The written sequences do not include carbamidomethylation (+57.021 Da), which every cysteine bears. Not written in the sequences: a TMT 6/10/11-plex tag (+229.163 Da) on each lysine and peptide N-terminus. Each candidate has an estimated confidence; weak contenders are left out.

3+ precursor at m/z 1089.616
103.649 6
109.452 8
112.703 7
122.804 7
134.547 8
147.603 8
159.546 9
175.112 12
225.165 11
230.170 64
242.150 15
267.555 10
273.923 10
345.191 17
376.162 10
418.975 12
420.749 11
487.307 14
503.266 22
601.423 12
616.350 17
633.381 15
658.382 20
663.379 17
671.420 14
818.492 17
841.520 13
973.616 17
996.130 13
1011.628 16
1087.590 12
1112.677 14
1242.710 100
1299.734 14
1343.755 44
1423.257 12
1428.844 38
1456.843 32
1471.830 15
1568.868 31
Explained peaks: tag ion 230.170, int(GLA) 242.150, b3 503.266, b4 616.350, b9-H2O++ 663.379, y7 671.420, y9 841.520, b5 973.616, y11 1011.628, y12 1112.677, b8 1242.710, b9 1343.755, a10 1428.844, b10 1456.843, y16 1471.830, y17 1568.868
Sequences that fit:
1. DGTLKPGDTIIEPTSGNTGIGLALAAAVR [firm]
Chemical formula: C137[13C]8H246N36[15N]2O46; Calculated monoisotopic mass: 3265.8288 Da; Bonds covered: 12 of 28; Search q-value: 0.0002; Protein's organism: Homo sapiens; Order taken from the database: D1-T3, P6-D8, I11-E12, T14-N17, G19-I20, G21-L22, A23-R29

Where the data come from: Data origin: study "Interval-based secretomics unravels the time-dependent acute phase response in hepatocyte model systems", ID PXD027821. The sample was sourced from Homo sapiens. Conditions of this sample: material: secretome (cell culture supernatant). Cleavage enzyme: trypsin. MS/MS acquired on Q Exactive.